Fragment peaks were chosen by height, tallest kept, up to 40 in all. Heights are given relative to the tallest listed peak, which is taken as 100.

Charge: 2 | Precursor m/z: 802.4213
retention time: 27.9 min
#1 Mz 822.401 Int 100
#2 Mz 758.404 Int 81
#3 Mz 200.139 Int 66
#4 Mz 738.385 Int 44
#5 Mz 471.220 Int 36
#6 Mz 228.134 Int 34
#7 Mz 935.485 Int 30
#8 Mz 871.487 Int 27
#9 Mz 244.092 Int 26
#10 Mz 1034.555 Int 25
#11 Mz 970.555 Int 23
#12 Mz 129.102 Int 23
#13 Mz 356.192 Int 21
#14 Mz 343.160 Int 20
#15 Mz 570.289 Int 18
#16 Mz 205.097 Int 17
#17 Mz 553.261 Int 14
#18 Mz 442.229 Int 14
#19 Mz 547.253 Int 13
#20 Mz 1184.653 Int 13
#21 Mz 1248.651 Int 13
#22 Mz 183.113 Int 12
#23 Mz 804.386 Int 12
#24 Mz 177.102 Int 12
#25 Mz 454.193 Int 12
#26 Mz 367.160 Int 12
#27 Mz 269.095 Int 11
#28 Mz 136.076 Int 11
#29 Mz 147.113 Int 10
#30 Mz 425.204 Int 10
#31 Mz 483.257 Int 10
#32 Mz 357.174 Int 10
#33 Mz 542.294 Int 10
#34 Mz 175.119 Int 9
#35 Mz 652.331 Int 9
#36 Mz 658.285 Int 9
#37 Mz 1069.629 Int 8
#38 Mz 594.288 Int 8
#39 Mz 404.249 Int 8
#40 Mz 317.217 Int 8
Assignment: NLQDVVIPSSM(+15.99)KEK
Confidence in the match: almost certain, 99%
Mods: oxidation on M11
Theoretical neutral mass: 1602.8287 Da
Precursor mass error: -0.4 ppm
Intensity explained: 80%
Backbone bonds with an ion: 8 of 13
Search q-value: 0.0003
Protein match: Protein HBT1 (HBT1, Q07653)
Taxon: Saccharomyces cerevisiae
Order taken from the database: N1-L2, P8-M11, K12-E13
Identified fragments:
| m/z | ion |
|---|---|
| 129.10 | y1-H2O |
| 147.11 | y1 |
| 200.14 | a2 |
| 228.13 | b2 |
| 244.09 | int. QD |
| 343.16 | int. QDV |
| 356.19 | b3 |
| 357.17 | int. LQD |
| 404.25 | y3 |
| 442.23 | int. QDVV |
| 454.19 | b4-NH3 |
| 471.22 | b4 |
| 542.29 | a5 |
| 547.25 | int. PSSM(+15.99)K |
| 553.26 | b5-NH3 |
| 570.29 | b5 |
| 652.33 | b6-NH3 |
| 758.40 | y7-CH4SO |
| 804.39 | y7-H2O |
| 822.40 | y7 |
| 871.49 | y8-CH4SO |
| 935.49 | y8 |
| 970.56 | y9-CH4SO |
| 1034.56 | y9 |
| 1069.63 | y10-CH4SO |
| 1184.65 | y11-CH4SO |
| 1248.65 | y11 |

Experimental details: The sample was prepared from Saccharomyces cerevisiae. The study maps sites on the H3K79 methyltransferase Dot1p that are phosphorylated by the MAP kinase Hog1p, using in vitro kinase assays with dead-kinase controls (Hog1p-K52R, Hog1p-D144A) to rule out co-purified kinases. This entry holds one run: Dot1p purified from a yeast hog1 slt2 double-knockout strain. Peptides analysed by nano-LC-MS/MS with HCD on an Orbitrap (Q Exactive). Experimental condition: material: purified Dot1p protein (gel band). Digestion enzyme: trypsin. The mass spectrometer used for acquisition was Q Exactive HF.